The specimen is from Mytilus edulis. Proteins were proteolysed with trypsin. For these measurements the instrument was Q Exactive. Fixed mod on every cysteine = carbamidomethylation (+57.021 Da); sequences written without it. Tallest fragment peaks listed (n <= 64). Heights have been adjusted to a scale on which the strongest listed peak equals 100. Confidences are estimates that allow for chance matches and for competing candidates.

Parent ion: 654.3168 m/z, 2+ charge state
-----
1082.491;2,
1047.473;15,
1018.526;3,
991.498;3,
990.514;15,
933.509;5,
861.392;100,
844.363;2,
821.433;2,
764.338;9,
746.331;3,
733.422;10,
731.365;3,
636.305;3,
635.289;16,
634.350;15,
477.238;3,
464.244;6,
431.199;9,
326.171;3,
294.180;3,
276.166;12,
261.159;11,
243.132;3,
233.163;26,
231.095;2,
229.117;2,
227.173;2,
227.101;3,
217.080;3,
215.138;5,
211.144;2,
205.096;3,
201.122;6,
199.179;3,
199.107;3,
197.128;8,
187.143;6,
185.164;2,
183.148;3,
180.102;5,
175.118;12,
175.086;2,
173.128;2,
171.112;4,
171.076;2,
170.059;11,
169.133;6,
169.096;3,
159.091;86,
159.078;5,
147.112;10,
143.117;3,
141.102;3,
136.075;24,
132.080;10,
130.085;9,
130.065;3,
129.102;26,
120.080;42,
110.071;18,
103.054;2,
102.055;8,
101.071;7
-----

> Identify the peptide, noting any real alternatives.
{"LFWPETEETR": "99%"}

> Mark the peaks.
* 175.12 = y1
* 276.17 = y2
* 764.34 = y6
* 861.39 = y7
* 431.20 = y7 2+
* 1047.47 = y8
* 261.16 = b2
* 746.33 = y6-H2O
* 844.36 = y7-NH3
* 233.16 = a2
* 199.11 = internal-PE-CO
* 227.10 = internal-PE
* 231.10 = internal-ET
* 102.06 = immonium E
* 120.08 = immonium F
* 159.09 = immonium W

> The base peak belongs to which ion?
The identity of the m/z 861.392 peak is y7: the last 7 residues (PETEETR), charge 1+.

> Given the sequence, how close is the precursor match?
From the calculated m/z, 654.3170, an error of -0.2 ppm follows.

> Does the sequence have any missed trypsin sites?
None present.